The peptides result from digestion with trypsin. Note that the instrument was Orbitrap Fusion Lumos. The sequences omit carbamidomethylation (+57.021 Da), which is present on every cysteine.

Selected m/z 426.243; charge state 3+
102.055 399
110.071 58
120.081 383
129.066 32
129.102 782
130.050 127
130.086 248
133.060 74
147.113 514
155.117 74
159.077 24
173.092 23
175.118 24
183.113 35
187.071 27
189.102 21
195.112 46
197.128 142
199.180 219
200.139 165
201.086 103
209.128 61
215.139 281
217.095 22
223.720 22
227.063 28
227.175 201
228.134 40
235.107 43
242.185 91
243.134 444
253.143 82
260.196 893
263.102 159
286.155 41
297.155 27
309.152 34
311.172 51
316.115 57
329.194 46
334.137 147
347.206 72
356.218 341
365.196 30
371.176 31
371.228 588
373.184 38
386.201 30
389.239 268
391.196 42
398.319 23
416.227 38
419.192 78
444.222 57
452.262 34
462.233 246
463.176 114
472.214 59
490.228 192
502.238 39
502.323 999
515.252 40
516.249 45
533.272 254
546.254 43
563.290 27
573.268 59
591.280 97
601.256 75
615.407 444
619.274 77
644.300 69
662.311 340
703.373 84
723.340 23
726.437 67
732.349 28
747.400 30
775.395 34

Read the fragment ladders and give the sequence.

The precursor has m/z 426.243 and charge 3+, which gives a neutral mass of 1275.707 Da.

The y ions, taken from the C-terminus, build up from water plus a proton (19.018):
y1 147.113: +128.095 = K
y2 260.196: +113.083 = L/I
y3 389.239: +129.043 = E
y4 502.323: +113.084 = L/I
y5 615.407: +113.084 = L/I
The whole peptide (MH+) lies 661.31 above the last y ion, matching unidentified residues

b ladder from the N-terminus, baseline proton = 1.007:
b2 200.139: +199.132 = possibly A + K
b3 347.206: +147.067 = F
b4 462.233: +115.027 = D
b5 533.272: +71.039 = A
b6 662.311: +129.039 = E
b7 775.395: +113.084 = L/I

Partial sequence: (199.132 Da)FDAELLELK. L = Leu or Ile.

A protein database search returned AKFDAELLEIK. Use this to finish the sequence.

199.132 = AK (calculated 199.132)
Whole peptide: calculated 1275.707 Da, measured 1275.707.

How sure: 99%
Interpreted peaks: {"102.055": "Imm-E", "120.081": "Imm-F", "129.102": "y1-H2O", "130.086": "y1-NH3", "147.113": "y1", "159.077": "DA-CO internal", "173.092": "AE-CO internal", "183.113": "b2-NH3", "187.071": "DA internal", "199.180": "LL-CO internal", "200.139": "b2", "201.086": "AE internal", "215.139": "EL-CO internal", "227.175": "LL internal", "235.107": "FD-CO internal", "242.185": "y2-H2O", "243.134": "EL internal", "260.196": "y2", "263.102": "FD internal", "316.115": "DAE internal", "329.194": "b3-H2O", "334.137": "FDA internal", "347.206": "b3", "356.218": "ELL internal", "371.228": "y3-H2O", "389.239": "y3", "391.196": "KFD internal", "444.222": "b4-H2O", "462.233": "b4", "502.323": "y4", "516.249": "b5-NH3", "533.272": "b5", "615.407": "y5", "644.300": "b6-H2O", "662.311": "b6", "726.437": "y6-H2O", "747.400": "a7", "775.395": "b7"}